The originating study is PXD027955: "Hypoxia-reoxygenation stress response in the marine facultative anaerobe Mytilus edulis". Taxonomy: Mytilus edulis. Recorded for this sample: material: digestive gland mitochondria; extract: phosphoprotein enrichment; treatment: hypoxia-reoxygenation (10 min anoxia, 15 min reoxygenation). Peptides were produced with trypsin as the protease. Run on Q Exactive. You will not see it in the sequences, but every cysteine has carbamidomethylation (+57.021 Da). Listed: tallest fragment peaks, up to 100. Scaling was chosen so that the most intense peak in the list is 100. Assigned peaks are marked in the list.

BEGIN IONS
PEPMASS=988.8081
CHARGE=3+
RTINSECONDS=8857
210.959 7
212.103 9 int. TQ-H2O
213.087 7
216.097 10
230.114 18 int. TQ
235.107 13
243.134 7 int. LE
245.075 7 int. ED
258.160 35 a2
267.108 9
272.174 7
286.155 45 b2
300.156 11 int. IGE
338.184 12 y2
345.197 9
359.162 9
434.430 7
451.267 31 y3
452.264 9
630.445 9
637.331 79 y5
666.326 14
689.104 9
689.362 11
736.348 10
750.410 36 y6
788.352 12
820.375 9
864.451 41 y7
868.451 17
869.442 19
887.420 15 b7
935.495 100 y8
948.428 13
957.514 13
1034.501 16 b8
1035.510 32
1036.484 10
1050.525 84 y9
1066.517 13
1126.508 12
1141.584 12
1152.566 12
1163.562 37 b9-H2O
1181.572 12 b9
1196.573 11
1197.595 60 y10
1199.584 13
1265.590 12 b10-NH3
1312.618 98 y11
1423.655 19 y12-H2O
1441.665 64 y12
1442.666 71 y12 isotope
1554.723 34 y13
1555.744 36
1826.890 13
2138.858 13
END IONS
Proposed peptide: VWTEKQDFFTQLEDFDANIGEIYR [very high, 99%]
Modifications: none
Calculated monoisotopic mass: 2963.3978 Da
Bonds covered: 15 of 23
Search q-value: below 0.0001
Protein match: E3.1.3.5 (MEDL_37563, A0A8S3T186)
Position in protein: 353-376